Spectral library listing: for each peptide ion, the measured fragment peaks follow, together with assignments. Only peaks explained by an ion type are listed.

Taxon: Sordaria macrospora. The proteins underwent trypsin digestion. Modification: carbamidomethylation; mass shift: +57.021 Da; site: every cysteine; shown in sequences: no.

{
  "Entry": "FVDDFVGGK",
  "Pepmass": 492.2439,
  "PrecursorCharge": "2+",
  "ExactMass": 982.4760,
  "data": [[120.08,999,"F immonium"],[219.15,612,"a2"],[737.35,340,"y7"],[261.16,265,"y3"],[72.08,213,"V immonium"],[378.13,110,"DDF internal"],[360.23,92,"y4"],[507.29,86,"y5"],[247.14,81,"b2"],[129.10,71,"y1-H2O"],[836.41,65,"y8"],[204.13,64,"y2"],[622.32,61,"y6"],[147.11,37,"y1"],[84.08,36,"K-NH3 immonium"],[477.20,24,"b4"],[231.06,22,"DD internal"],[235.11,18,"DF-CO internal"],[186.12,18,"y2-H2O"],[263.10,13,"DF internal"],[330.13,13,"VDD internal"],[719.33,13,"y7-H2O"],[449.20,13,"a4"],[130.09,12,"y1-NH3"],[362.17,11,"b3"],[187.11,10,"y2-NH3"],[88.04,10,"D immonium"]]
}
Estimated probability: 99%